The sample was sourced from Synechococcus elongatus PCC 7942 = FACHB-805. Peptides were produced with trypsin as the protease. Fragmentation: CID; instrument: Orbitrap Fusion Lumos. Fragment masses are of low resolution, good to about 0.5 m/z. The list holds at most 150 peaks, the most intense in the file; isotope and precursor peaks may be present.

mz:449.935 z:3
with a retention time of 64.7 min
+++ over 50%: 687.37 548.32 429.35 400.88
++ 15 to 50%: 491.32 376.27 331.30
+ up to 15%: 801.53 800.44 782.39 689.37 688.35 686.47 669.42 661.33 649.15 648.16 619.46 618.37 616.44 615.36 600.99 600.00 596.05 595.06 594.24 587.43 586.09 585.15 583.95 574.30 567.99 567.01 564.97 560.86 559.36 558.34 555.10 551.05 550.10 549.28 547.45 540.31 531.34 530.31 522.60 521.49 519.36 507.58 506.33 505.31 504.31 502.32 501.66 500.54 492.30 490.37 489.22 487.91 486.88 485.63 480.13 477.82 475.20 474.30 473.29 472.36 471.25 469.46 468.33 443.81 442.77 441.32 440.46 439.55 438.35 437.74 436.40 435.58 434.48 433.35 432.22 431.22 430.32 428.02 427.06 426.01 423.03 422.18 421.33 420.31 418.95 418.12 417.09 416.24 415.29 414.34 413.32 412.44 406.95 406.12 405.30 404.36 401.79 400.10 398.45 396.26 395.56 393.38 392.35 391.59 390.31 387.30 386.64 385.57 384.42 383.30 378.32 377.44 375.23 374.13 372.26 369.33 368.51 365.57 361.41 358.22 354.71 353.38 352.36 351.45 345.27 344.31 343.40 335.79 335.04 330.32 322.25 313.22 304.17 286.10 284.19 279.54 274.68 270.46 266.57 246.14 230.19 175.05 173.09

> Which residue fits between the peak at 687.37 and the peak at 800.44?
The spacing comes out at 113.07. That corresponds to leucine or isoleucine (L/I), residue mass 113.08.

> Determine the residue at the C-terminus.
It is lysine (K).

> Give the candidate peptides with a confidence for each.
[TMT6plex]-QLSELGDK[TMT6plex]
Reliability: 0.99
Competing matches: none

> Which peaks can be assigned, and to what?
331.30 (y4^2+), 376.27 (y1), 377.44 (y1 iso1), 400.88 (b5^2+), 429.35 (b6^2+), 471.25 (b2), 472.36 (b2 iso1), 486.88 (b7^2+ or y7-18^2+), 491.32 (y2), 492.30 (y2 iso1), 548.32 (y3), 549.28 (y3 iso1), 558.34 (b3), 559.36 (b3 iso1), 661.33 (y4), 687.37 (b4), 688.35 (b4 iso1), 800.44 (b5), 801.53 (b5 iso1)

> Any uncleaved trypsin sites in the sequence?
Missed sites: 0.